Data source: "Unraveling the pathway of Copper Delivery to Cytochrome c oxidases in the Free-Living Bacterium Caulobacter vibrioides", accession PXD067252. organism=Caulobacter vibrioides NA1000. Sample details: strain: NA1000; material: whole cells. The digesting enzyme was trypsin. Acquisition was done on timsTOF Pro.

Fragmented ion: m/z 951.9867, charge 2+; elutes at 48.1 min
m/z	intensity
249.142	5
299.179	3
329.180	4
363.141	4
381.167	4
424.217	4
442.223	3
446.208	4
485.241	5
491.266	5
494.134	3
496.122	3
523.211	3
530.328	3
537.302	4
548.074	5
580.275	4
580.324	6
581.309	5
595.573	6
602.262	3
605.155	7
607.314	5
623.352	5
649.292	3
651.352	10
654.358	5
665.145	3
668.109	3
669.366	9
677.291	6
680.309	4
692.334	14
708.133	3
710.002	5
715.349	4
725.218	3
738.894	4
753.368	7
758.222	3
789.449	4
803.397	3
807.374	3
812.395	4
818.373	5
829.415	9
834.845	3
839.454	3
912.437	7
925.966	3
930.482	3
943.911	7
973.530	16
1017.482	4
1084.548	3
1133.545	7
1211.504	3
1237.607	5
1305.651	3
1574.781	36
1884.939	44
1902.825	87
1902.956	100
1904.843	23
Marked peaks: b3 329.180, y4 530.328, b7-H2O 651.352, b7 669.366, b8-NH3 753.368, y7 789.449, y16-H2O++ 829.415, b9-H2O 912.437, y9 973.530, y10 1133.545, y12 1305.651, y15 1574.781, p 1902.956
Suggested sequence: INTPTAATC[Carbamidomethyl]PSASTIEIR
Confidence in the match: 90%
Formula: C79H135N23O29S; Explained intensity: 37%; Source protein: TonB-dependent outer membrane receptor (CCNA_01034, A0A0H3C8G9); Organism: Caulobacter vibrioides; Measured neutral mass: 1901.959 Da